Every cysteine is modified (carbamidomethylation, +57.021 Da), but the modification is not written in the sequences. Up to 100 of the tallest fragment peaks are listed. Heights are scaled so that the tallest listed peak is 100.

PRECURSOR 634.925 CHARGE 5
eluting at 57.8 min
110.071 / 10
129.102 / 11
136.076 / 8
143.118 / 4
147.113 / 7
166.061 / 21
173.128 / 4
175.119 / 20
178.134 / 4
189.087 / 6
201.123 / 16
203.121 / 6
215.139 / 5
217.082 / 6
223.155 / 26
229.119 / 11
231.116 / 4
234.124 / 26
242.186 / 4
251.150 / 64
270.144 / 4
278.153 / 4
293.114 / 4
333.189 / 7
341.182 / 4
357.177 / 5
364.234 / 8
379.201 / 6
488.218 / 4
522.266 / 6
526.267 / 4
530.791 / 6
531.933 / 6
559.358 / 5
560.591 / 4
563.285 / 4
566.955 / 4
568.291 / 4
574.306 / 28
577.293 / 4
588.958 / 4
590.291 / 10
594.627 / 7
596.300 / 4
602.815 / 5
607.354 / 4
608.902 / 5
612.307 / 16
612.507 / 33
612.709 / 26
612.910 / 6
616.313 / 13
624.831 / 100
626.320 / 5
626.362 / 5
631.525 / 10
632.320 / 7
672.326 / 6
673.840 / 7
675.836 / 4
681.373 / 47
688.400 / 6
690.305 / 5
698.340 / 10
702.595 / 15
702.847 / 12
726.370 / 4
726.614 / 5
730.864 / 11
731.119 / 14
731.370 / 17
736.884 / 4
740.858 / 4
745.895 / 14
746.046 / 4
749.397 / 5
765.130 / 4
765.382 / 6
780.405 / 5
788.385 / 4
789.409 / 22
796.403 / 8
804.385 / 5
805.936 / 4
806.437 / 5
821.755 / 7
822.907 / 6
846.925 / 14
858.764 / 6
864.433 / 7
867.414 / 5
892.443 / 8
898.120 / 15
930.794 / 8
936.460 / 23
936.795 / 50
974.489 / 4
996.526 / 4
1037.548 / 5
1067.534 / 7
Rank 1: LHIDTENLREEKDSEITSTRDELLSAR 99%
Mods: none
Chemical formula: C131H220N40O51
Calculated monoisotopic mass: 3169.5851 Da
Share of listed intensity explained: 56%
Bonds covered: 17 of 26
Protein's organism: Homo sapiens
Fragment assignments: y11++ = 624.831 | b2 = 251.150 | y12++ = 681.373 | y26^5 isotope = 612.507 | y10++ = 574.306 | y26^5 2nd isotope = 612.709 | a2 = 223.155 | y14++ = 789.409 | y1 = 175.119 | b12-NH3++ = 731.370 | y26^5 = 612.307 | internal LS = 201.123 | y23+++ = 898.120 | y15++ = 846.925 | y13++ = 745.895 | y11-NH3++ = 616.313 | internal ID = 229.119 | imm H = 110.071 | parent-NH3^5 = 631.525 | b3 = 364.234 | y3 = 333.189 | y22+++ = 864.433 | y9++ = 530.791 | y6 = 688.400 | internal DT = 217.082 | y26^5 3rd isotope = 612.910 | b13+++ = 531.933 | internal TS = 189.087 | internal IT = 215.139 | y5 = 559.358 | internal ENL = 357.177 | y14-H2O++ = 780.405 | internal LS-CO = 173.128 | b13-H2O++ = 788.385 | b11++ = 675.836 | y13-H2O++ = 736.884

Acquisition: The analysed material came from Homo sapiens. Sample conditions: clinical group: histologically normal; time: adult; material: urinary bladder; extract: SDS-PAGE gel protein fractionation; method: gel fractionation, LTQ Orbitrap Elite; fraction: 16. enzyme=trypsin. The peptide ions were fragmented by HCD.